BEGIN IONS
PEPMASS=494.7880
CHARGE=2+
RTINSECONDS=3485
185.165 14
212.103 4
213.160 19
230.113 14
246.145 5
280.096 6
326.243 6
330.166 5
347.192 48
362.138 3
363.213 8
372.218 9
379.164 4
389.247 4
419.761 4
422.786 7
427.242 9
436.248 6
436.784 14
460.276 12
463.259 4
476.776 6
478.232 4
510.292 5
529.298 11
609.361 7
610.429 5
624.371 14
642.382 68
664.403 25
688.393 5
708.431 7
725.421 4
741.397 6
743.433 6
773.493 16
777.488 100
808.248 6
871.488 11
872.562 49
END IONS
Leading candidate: QTSLVLTQV
Confidence: 0.55
Other candidates: QLSTVITQV - 0.35
Observed mass: 987.561 Da
Ion assignments for the first candidate: 246.145: y2 +QV | 347.192: y3 +T | 460.276: y4 +L | 230.113: b2 +QT | 529.298: b5 +SLV | 642.382: b6 +L | 743.433: b7 +T | 871.488: b8 +Q | 330.166: y3-NH3 | 212.103: b2-H2O | 624.371: b6-H2O | 725.421: b7-H2O
Likely co-fragmented peptide: VLLGKVYVV, 2+, precursor 495.32. Ions: 213.160: b2 | 326.243: b3 | 610.429: b6 | 664.403: y6 | 773.493: b7 | 777.488: y7 | 872.562: b8

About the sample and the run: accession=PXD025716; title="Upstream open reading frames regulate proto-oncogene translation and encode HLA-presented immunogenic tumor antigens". Sample source (organism): Homo sapiens. Keep in mind that nobody digested this sample with a protease before measuring it. The experiment used CID for fragmentation.